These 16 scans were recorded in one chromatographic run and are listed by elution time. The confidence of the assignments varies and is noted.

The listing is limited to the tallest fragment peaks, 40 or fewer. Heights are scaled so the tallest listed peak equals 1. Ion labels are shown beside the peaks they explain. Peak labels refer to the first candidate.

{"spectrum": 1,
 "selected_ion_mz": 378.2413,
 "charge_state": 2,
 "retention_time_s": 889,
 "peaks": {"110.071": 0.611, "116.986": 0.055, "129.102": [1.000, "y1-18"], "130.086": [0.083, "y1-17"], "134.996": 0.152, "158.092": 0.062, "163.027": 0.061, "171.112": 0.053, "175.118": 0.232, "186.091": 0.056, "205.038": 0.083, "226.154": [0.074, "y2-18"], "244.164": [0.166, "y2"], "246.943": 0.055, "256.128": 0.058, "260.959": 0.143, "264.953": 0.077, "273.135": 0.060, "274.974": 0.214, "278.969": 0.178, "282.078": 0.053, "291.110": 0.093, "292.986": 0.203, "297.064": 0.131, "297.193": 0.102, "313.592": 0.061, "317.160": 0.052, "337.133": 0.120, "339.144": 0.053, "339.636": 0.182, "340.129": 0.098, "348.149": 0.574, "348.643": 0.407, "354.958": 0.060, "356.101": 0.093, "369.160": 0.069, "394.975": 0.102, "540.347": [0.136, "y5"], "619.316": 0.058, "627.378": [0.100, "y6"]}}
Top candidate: KSPAKPK - tentative

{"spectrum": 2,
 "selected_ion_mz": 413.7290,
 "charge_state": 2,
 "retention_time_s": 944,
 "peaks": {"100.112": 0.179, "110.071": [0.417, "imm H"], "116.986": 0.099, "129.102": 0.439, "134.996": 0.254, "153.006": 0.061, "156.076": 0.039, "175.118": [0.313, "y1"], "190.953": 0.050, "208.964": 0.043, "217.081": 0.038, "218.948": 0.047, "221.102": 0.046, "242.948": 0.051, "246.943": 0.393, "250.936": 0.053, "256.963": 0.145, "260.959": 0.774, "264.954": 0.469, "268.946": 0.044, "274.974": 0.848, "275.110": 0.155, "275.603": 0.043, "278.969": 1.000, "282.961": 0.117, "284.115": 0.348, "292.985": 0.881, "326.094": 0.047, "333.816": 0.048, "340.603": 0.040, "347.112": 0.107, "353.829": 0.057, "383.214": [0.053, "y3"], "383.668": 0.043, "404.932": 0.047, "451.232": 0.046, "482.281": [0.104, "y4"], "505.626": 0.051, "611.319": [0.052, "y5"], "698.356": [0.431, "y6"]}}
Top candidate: KSEVAHR - fairly confident
Share of listed intensity explained: 16%

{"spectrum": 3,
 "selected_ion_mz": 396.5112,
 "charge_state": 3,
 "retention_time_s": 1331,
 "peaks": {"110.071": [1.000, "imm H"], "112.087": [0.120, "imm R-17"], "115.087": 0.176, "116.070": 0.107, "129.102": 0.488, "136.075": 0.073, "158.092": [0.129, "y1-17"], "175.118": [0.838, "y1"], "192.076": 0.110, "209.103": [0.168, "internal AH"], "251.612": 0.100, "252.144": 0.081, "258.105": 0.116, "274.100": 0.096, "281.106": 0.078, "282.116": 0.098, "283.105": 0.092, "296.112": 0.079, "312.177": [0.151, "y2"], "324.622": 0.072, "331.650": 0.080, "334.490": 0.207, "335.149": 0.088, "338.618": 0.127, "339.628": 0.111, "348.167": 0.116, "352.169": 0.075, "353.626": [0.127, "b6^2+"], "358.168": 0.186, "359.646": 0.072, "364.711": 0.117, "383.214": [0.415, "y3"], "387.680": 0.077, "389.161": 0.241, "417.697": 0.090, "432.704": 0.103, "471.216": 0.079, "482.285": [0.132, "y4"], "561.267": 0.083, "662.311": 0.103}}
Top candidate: DAHKSEVAHR and a calcium ion in place of two protons (+37.947 Da), position not fixed by the fragments - tentative

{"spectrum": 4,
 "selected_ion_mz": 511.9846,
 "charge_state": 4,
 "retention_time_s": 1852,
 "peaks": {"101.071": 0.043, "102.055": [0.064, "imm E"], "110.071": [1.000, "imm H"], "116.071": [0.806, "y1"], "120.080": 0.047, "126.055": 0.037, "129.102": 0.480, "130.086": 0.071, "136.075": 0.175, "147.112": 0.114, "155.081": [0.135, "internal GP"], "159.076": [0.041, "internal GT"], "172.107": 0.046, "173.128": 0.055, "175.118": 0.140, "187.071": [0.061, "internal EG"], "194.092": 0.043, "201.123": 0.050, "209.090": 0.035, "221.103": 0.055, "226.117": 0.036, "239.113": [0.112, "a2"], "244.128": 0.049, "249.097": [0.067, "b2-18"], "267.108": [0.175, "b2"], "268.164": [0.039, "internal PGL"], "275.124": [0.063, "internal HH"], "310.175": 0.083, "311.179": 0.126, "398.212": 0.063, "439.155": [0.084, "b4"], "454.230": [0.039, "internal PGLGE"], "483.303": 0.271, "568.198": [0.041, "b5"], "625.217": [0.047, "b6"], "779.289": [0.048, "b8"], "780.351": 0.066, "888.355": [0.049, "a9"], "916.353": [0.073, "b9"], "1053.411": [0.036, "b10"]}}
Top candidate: HEGDEGPGHHHKPGLGEGTP - fairly confident
Share of listed intensity explained: 59%

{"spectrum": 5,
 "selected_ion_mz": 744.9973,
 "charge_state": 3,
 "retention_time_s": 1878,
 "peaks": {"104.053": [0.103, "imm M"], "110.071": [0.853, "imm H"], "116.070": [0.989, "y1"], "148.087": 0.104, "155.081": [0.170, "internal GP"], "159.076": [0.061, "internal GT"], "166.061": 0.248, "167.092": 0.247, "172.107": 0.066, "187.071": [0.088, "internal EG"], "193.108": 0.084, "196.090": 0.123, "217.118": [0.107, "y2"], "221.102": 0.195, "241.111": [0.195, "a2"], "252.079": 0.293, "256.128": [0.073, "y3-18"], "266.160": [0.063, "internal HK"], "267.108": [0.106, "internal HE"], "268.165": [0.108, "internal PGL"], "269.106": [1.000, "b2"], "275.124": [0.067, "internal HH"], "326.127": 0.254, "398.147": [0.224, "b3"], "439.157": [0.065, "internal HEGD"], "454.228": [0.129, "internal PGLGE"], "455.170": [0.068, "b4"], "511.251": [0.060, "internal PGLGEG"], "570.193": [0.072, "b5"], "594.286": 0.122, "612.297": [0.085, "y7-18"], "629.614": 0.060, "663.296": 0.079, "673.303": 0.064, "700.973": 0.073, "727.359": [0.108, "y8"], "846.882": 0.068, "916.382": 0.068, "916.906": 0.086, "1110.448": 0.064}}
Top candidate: MHEGDEGPGH(cam)HHKPGLGEGTP - doubtful; MHEGDEGPGHH(cam)HKPGLGEGTP - doubtful; MHEGDEGPGHHH(cam)KPGLGEGTP - doubtful

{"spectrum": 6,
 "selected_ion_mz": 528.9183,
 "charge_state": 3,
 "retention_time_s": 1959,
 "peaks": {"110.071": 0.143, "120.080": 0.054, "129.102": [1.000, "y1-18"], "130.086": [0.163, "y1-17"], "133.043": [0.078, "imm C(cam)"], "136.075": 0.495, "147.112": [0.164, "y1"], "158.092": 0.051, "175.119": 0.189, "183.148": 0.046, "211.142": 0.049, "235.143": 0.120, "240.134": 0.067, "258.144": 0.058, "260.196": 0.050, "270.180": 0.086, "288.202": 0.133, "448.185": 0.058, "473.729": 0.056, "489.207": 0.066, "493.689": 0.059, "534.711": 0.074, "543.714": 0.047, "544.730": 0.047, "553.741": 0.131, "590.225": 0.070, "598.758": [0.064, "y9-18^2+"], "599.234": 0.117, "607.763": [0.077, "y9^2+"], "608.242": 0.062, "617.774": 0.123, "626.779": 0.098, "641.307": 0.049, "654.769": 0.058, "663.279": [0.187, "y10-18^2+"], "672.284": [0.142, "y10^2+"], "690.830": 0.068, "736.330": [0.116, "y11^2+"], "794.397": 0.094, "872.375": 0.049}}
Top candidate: LKEC(cam)C(cam)EKPLLEK and a calcium ion in place of two protons (+37.947 Da), position not fixed by the fragments - tentative

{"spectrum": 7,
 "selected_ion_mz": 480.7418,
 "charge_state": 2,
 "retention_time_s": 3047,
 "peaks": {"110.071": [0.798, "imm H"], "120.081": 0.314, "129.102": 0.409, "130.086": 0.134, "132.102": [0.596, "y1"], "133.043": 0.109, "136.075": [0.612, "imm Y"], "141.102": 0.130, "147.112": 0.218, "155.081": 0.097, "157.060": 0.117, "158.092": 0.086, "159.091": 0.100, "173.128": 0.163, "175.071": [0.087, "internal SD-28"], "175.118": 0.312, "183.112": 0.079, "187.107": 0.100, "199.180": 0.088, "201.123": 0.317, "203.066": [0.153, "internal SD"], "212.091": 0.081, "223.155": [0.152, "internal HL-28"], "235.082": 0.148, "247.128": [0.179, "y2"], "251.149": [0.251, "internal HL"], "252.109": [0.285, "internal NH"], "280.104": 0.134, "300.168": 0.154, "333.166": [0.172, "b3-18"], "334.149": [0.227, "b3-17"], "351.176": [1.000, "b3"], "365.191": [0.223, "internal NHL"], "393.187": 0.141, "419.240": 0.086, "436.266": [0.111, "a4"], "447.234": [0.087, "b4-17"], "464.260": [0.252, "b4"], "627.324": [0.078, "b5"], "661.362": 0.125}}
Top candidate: VNHLYSDL - confident
Share of listed intensity explained: 59%

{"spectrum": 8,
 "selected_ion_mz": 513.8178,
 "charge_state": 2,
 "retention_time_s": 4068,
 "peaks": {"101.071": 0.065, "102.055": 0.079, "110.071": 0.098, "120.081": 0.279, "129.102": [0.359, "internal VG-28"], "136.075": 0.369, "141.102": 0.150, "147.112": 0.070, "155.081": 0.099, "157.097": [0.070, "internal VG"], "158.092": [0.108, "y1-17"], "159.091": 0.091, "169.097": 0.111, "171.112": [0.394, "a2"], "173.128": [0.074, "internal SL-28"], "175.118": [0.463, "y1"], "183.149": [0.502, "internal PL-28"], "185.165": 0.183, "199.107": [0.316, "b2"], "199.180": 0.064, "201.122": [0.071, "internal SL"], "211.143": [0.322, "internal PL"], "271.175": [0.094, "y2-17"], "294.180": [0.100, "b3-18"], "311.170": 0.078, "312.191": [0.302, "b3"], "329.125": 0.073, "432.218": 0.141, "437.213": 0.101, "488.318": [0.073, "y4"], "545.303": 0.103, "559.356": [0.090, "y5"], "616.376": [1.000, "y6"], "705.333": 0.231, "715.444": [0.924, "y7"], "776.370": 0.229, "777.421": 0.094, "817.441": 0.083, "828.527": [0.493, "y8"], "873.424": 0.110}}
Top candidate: TPLVGASLLR - confident
Share of listed intensity explained: 66%

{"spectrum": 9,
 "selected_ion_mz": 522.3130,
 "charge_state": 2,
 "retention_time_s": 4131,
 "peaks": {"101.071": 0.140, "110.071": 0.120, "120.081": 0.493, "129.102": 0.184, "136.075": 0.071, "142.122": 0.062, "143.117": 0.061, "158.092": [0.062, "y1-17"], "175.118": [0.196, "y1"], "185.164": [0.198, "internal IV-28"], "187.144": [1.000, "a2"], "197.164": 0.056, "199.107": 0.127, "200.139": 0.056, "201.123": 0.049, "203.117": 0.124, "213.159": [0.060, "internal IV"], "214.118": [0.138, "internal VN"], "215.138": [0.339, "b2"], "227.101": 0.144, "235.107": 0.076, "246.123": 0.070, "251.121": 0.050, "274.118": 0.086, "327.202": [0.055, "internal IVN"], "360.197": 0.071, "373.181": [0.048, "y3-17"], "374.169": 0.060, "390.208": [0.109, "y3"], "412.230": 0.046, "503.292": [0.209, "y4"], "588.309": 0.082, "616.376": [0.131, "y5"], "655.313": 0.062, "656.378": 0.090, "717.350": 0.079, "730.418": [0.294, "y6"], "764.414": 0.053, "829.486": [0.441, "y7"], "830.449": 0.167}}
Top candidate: TIVNILTNR - confident
Share of listed intensity explained: 55%

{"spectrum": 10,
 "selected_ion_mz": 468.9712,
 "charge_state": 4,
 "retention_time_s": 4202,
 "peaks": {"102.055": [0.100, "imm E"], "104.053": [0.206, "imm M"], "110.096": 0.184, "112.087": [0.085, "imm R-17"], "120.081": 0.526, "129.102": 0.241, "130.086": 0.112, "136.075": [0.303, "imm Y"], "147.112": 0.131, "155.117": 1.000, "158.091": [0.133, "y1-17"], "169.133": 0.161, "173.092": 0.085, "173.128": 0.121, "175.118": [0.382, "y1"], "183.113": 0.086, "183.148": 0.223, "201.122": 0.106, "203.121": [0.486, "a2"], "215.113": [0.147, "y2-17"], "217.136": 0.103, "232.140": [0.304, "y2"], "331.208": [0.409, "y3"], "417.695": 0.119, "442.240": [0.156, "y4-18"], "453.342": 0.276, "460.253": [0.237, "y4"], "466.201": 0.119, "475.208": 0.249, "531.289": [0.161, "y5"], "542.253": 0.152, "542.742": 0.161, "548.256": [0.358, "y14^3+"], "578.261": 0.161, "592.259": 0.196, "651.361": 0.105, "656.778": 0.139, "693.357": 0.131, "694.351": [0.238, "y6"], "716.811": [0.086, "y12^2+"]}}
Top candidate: VMPIC(cam)LPSKDYAEVGR with a calcium ion in place of two protons (+37.947 Da) (unlocalised) - fairly confident

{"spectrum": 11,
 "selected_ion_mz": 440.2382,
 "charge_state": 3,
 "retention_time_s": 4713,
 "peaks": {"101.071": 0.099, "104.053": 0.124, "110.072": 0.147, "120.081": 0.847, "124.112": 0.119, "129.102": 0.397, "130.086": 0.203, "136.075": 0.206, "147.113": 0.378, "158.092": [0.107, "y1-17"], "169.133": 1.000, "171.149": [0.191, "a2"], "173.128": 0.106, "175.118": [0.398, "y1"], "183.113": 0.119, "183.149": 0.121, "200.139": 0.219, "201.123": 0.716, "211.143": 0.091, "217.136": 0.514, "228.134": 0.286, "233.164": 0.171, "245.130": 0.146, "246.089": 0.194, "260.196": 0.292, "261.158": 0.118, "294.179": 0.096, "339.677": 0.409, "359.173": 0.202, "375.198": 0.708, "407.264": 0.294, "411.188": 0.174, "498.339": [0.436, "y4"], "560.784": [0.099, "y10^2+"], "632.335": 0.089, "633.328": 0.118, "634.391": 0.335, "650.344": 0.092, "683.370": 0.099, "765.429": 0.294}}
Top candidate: VVLEGGIDPILR plus a calcium ion in place of two protons (+37.947 Da), site not determined - tentative

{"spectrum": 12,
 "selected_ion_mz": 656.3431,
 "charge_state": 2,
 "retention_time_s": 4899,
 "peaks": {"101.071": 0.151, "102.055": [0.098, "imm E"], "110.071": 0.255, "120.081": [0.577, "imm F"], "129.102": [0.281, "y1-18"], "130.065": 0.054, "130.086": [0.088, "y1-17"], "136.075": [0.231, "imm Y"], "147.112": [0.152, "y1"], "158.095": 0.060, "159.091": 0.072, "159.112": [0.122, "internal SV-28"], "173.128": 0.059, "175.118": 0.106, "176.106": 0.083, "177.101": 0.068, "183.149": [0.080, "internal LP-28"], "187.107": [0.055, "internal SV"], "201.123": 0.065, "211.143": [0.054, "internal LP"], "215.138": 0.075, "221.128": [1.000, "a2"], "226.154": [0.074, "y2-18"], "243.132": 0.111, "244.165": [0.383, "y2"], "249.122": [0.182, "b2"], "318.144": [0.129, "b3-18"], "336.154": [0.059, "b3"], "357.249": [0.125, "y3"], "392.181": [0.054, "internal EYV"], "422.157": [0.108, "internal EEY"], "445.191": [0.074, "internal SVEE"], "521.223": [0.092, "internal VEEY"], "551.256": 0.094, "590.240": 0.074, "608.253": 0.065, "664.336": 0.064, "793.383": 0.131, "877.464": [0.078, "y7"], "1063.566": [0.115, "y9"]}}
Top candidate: TFSVEEYVLPK - confident
Share of listed intensity explained: 73%

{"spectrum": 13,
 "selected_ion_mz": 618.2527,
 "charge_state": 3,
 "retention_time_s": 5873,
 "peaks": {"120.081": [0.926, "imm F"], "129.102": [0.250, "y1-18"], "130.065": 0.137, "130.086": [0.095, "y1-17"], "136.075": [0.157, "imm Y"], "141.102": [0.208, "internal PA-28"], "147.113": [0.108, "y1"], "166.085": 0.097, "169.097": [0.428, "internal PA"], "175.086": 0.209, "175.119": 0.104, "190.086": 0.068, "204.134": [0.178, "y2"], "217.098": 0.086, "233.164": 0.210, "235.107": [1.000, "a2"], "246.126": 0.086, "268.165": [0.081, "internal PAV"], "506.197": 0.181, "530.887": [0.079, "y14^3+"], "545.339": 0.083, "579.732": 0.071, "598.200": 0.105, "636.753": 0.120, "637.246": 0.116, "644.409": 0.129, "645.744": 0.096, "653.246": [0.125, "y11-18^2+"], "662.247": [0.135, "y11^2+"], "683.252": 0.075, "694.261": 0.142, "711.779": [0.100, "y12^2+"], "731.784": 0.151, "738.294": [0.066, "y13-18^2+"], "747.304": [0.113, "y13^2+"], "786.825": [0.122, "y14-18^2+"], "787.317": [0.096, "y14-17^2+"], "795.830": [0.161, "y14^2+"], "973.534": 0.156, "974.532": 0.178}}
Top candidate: DFPAVPYSGWDFNDGK with a calcium ion in place of two protons (+37.947 Da); the site is not settled - tentative

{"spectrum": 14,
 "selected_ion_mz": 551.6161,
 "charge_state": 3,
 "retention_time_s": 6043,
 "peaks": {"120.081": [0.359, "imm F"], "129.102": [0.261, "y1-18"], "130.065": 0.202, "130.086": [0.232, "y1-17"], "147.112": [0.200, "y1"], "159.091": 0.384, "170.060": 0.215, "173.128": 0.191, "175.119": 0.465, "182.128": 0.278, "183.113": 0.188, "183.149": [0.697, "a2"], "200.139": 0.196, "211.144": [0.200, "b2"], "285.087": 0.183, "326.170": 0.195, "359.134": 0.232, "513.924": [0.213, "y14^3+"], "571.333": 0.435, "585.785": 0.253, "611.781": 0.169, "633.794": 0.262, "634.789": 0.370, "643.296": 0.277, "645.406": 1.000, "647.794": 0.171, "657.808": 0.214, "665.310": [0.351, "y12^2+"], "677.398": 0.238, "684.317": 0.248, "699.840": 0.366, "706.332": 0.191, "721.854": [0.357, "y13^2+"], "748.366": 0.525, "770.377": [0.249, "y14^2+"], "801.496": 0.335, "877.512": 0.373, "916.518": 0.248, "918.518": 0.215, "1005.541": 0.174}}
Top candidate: IPLDMVAGFNTPLVK + a calcium ion in place of two protons (+37.947 Da) (site open) - tentative

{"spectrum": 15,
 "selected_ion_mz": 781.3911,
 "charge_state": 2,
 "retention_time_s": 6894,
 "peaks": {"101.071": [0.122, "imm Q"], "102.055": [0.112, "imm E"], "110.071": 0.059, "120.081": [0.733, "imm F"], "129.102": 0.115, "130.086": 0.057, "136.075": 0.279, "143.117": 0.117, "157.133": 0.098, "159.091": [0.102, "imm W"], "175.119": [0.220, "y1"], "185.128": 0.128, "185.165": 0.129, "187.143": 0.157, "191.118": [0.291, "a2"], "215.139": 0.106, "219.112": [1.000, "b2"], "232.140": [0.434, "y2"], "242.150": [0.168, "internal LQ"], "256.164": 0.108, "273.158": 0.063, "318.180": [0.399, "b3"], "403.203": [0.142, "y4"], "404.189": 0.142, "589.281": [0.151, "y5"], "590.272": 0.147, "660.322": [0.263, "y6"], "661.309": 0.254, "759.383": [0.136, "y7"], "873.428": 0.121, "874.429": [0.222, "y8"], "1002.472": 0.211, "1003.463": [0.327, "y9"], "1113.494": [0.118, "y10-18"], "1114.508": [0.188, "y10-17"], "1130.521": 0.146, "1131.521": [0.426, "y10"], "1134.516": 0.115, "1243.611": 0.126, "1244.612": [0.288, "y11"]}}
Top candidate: FAVLQEN(deam)VAWGNGR - tentative; FAVLQ(deam)ENVAWGNGR - doubtful; FAVLQENVAWGN(deam)GR - doubtful

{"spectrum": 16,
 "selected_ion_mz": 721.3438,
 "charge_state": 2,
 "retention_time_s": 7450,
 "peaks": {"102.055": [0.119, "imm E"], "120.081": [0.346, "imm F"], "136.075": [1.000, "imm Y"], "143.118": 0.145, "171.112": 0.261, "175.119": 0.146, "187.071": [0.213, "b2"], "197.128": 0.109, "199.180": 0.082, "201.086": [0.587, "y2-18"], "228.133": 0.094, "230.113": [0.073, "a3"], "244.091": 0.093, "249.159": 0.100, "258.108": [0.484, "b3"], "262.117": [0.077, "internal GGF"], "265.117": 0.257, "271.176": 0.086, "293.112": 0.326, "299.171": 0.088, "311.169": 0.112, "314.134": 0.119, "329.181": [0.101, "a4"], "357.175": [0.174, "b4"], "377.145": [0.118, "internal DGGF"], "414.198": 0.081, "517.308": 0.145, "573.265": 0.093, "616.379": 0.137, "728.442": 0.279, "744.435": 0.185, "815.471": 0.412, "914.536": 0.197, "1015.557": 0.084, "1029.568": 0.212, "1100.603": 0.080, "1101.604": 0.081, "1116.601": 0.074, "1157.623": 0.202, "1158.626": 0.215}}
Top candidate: ADAVTLDGGFIYEA - doubtful

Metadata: The study's record names Mycobacterium tuberculosis and Homo sapiens. Experimental condition: extract: FASP tryptic digest. The protease used was trypsin. Mass spectrometer Q Exactive, fragmentation HCD.